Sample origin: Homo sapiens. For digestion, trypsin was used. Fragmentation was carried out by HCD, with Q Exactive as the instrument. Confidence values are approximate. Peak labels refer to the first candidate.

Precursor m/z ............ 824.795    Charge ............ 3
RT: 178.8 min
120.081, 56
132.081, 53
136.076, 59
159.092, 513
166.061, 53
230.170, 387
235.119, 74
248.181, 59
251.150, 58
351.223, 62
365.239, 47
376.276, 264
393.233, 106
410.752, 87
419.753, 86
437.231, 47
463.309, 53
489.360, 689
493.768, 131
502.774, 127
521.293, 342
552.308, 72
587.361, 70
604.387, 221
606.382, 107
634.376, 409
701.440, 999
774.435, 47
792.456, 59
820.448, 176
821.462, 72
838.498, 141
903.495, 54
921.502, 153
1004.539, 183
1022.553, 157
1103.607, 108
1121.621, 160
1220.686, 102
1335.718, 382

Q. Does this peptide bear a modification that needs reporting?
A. Yes. Modification(s): a TMT 6/10/11-plex tag on the N-terminus and a TMT 6/10/11-plex tag on K16.

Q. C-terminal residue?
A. Lysine (K)

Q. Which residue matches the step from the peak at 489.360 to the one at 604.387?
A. A residue mass of 115.027, that of aspartate (D), matches the observed gap of 115.027.

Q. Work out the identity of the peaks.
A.
- 376.28: y1
- 489.36: y2
- 604.39: y3
- 701.44: y4
- 351.22: y4++
- 838.50: y5
- 419.75: y5++
- 393.23: b1
- 521.29: b2
- 634.38: b3
- 820.45: b4
- 921.50: b5
- 1022.55: b6
- 1121.62: b7
- 1220.69: b8
- 1335.72: b9
- 587.36: y3-NH3
- 410.75: y5-H2O++
- 903.50: b5-H2O
- 1004.54: b6-H2O
- 1103.61: b7-H2O
- 365.24: a1
- 606.38: a3
- 792.46: a4
- 235.12: internal HP
- 251.15: internal IH
- 437.23: internal WIH
- 136.08: immonium Y
- 159.09: immonium W
- 230.17: tag ion

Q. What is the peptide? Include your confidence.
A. {"(tmt)-YQIWTTVVDWIHPDLK(tmt)": "firm, 99%"}

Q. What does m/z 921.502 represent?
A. m/z 921.502 is due to b5, that is, the first 5 residues (YQIWT), charge 1+.

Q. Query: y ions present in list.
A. y1, y2, y3, y4 and y5.

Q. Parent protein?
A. Complement factor I (CFI, P05156), residues 390 to 405.